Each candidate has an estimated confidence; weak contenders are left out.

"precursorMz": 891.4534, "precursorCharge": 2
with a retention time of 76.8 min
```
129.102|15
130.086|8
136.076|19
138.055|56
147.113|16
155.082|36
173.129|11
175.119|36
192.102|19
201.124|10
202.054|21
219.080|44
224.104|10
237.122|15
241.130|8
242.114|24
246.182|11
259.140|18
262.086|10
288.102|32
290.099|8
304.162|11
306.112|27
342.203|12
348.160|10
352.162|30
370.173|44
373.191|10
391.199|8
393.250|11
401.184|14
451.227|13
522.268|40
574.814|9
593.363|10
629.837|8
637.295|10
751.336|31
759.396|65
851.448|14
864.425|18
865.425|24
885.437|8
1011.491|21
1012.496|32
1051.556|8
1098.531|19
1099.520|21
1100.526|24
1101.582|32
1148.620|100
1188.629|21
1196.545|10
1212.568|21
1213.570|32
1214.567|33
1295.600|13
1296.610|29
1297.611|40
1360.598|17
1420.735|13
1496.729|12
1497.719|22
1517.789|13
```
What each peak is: 129.102 (y1-H2O); 130.086 (y1-NH3); 136.076 (imm(Y)); 147.113 (y1); 224.104 (int. PGS-H2O); 237.122 (a2); 242.114 (int. PGS); 246.182 (y2); 370.173 (int. PGSQ); 393.250 (y3); 401.184 (b4-H2O); 574.814 (y10++); 593.363 (y5); 629.837 (y11-H2O++); 759.396 (y14++); 851.448 (y7); 1051.556 (y9); 1148.620 (y10); 1420.735 (y13); 1517.789 (y14)
Candidate: YTPGSQPSIEESLFVK
Match probability: 99%
PTMs: none
Theoretical neutral mass: 1780.8883 Da
Explained intensity: 31%
Bond coverage: 9 of 15
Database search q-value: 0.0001
Protein: Fructose-bisphosphate aldolase (PANT1444_LOCUS15377, A0A7S0EZV7)
Residues: 347-362
Precursor neutral mass: 1780.892 Da
Residues the ladder does not order: Y1-T2, G4-Q6, S8-I9, S12-L13

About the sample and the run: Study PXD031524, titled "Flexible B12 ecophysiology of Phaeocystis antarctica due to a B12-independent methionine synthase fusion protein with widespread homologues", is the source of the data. organism=Phaeocystis antarctica. Digestion was done with trypsin. The instrument was Q Exactive.